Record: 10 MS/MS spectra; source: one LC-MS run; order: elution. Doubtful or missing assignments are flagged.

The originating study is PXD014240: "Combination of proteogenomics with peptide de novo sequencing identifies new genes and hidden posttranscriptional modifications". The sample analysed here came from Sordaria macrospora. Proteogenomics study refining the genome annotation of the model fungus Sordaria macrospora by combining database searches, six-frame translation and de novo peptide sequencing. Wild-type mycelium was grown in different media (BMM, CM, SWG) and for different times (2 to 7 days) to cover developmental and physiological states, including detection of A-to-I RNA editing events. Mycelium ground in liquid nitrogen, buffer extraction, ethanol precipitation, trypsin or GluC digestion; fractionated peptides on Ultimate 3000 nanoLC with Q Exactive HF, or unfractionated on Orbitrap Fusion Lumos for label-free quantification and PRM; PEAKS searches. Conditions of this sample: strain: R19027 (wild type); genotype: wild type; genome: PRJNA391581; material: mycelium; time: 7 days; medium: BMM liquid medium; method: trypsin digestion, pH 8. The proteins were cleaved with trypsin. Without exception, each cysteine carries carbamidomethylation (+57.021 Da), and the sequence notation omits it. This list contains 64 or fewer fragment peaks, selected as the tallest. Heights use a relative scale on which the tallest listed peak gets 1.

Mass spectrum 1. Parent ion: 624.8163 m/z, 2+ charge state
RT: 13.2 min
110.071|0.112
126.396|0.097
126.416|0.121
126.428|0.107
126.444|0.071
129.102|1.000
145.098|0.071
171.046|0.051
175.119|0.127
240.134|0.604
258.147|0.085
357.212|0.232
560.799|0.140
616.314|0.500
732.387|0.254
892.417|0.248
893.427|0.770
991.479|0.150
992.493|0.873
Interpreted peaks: no ion series assigned
Leading candidate: none found

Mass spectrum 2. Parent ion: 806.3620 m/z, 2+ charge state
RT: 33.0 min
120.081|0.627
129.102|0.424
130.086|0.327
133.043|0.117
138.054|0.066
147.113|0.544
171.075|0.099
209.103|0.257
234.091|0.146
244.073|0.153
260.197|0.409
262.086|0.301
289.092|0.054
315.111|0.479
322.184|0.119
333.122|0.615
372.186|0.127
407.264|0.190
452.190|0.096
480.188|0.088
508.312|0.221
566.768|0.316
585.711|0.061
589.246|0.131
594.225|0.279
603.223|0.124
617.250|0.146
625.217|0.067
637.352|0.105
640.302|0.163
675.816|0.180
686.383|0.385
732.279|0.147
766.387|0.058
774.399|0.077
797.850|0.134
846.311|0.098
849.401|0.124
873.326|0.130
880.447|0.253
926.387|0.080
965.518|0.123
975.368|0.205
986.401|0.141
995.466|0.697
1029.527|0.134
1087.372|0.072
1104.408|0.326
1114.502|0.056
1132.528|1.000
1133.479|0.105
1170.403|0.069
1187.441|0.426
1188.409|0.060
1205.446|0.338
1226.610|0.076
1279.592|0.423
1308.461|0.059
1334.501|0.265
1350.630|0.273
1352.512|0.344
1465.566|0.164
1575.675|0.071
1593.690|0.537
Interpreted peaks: no ion series assigned
Leading candidate: unassigned

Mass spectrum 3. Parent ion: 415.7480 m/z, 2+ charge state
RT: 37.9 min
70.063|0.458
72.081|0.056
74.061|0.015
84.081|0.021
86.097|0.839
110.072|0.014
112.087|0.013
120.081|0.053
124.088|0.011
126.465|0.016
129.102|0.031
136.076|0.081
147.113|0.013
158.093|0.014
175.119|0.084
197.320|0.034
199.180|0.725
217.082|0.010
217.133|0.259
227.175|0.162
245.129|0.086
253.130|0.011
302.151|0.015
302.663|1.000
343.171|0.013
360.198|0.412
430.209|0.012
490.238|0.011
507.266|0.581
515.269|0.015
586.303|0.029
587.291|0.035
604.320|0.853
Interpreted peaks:
immonium P: 70.063
immonium L/I: 86.097
immonium R-NH3: 112.087
immonium F: 120.081
y1-NH3: 158.093
y1: 175.119
a2: 199.180
int PF-CO: 217.133
b2: 227.175
int PF: 245.129
int PFG: 302.151
y5^2: 302.663
y3-NH3: 343.171
y3: 360.198
int PFGQ: 430.209
y4-NH3: 490.238
y4: 507.266
y5-NH3: 587.291
y5: 604.320
Leading candidate: LLPFGQR
Assignment confidence: 0.65

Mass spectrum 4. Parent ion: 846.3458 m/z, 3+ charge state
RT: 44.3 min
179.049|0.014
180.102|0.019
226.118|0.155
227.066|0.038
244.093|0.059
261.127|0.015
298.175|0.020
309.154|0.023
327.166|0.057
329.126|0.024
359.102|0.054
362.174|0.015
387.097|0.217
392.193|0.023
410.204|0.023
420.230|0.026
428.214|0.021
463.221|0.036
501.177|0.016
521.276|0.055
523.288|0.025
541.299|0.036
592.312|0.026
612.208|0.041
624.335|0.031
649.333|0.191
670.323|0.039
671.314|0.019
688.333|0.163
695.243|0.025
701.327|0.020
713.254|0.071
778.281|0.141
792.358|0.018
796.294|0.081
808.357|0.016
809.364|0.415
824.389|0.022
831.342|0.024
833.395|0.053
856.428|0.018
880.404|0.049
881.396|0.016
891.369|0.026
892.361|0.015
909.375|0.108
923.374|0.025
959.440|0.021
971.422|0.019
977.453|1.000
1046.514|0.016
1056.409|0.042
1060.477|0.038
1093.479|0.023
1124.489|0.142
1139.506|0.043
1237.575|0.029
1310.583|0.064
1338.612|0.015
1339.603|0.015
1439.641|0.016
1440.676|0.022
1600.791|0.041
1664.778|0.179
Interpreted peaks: no ion series assigned
Leading candidate: no confident match

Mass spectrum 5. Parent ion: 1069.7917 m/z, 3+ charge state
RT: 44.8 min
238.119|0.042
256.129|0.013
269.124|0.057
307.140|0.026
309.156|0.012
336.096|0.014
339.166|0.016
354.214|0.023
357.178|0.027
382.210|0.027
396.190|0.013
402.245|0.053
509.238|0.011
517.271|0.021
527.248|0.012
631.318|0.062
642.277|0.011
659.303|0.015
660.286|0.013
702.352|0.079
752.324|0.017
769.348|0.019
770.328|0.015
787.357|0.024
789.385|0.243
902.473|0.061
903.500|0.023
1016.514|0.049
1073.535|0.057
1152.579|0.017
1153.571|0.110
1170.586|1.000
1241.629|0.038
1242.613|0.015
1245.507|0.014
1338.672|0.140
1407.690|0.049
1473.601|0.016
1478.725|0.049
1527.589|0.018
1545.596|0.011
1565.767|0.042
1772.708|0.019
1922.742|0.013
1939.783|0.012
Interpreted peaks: no ion series assigned
Leading candidate: none found

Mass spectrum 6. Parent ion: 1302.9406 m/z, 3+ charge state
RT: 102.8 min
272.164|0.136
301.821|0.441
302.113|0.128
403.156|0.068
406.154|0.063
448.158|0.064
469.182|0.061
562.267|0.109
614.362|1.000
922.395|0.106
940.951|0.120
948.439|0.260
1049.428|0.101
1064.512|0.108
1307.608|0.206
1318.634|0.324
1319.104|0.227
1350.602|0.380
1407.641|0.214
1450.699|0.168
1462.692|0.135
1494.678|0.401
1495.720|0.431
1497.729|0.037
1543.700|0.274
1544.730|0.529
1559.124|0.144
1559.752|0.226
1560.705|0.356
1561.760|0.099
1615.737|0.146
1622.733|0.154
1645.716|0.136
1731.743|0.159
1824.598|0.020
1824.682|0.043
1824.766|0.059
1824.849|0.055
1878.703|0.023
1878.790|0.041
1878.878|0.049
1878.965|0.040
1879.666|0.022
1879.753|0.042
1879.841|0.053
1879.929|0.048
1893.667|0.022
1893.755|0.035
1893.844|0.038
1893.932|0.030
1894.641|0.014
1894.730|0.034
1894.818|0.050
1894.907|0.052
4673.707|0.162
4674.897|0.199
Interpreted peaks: no ion series assigned
Leading candidate: not identified

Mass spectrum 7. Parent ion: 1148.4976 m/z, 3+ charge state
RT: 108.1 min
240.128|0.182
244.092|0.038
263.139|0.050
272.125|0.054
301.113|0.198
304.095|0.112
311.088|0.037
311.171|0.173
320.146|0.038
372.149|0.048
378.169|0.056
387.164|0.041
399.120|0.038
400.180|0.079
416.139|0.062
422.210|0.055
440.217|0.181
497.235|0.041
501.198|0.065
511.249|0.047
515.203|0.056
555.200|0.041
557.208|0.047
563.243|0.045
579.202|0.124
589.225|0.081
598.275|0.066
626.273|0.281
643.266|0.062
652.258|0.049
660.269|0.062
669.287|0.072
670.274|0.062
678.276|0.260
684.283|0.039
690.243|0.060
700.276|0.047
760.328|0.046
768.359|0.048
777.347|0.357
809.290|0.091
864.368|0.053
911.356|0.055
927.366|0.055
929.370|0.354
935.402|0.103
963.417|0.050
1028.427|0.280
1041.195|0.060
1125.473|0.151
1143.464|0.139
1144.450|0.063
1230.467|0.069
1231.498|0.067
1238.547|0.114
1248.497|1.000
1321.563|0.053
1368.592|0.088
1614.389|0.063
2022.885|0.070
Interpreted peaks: no ion series assigned
Leading candidate: not identified

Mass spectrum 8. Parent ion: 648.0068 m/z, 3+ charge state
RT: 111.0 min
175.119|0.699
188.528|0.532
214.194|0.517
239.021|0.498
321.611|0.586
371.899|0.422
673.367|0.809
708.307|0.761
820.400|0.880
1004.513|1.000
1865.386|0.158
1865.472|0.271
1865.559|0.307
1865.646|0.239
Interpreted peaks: no ion series assigned
Leading candidate: no reliable match

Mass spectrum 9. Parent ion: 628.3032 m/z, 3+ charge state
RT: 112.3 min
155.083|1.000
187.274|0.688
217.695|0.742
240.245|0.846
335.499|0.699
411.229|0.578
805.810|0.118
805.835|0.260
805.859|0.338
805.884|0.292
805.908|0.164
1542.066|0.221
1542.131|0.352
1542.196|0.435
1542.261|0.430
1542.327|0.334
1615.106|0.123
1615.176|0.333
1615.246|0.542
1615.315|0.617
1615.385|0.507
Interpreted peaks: no ion series assigned
Leading candidate: unidentified

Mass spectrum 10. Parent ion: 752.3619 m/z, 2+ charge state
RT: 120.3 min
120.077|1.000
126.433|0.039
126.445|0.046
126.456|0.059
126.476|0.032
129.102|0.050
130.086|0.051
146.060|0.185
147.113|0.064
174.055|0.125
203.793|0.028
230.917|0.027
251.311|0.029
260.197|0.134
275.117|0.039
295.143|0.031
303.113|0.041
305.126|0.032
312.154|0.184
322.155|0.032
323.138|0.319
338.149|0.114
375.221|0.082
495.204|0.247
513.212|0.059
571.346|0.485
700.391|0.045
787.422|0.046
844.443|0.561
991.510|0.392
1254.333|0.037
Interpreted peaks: no ion series assigned
Leading candidate: unidentified